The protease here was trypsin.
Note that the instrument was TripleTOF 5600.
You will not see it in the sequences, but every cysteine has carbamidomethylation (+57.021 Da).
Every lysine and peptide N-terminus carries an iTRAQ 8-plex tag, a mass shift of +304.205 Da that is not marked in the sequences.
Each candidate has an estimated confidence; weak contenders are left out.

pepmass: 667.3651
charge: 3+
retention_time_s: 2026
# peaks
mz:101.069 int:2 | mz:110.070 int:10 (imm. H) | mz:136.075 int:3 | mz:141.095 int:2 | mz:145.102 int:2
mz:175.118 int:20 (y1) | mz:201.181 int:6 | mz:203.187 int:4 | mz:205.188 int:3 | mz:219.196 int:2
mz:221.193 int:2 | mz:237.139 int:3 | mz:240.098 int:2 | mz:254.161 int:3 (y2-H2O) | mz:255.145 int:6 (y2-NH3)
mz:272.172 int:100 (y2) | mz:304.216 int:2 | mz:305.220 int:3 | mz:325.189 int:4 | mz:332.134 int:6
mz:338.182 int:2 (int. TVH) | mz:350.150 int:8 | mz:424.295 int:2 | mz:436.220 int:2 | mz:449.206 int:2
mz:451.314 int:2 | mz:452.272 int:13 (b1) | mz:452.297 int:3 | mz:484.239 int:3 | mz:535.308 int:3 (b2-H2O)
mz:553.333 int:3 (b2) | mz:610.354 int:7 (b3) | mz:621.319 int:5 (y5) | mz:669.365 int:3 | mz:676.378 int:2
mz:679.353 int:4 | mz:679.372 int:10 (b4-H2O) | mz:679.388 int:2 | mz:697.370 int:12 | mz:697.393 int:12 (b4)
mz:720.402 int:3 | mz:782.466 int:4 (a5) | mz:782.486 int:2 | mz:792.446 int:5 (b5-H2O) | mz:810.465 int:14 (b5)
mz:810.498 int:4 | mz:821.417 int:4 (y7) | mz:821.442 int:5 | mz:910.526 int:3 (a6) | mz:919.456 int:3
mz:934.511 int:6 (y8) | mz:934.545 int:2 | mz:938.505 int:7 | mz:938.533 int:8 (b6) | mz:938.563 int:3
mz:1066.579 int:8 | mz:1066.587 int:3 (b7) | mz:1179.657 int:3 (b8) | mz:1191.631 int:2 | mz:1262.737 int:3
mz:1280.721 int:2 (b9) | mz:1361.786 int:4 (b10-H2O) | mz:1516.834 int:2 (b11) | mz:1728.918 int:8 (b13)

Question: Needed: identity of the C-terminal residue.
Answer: Arginine, symbol R.

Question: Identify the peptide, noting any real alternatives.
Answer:
1) FTGSIQQLTVHPDPR [99%]

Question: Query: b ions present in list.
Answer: b1, b2, b3, b4, b5, b6, b7, b8, b9, b11 and b13.

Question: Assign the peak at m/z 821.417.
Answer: m/z 821.417 corresponds to y7, i.e. the last 7 residues (TVHPDPR), charge 1+.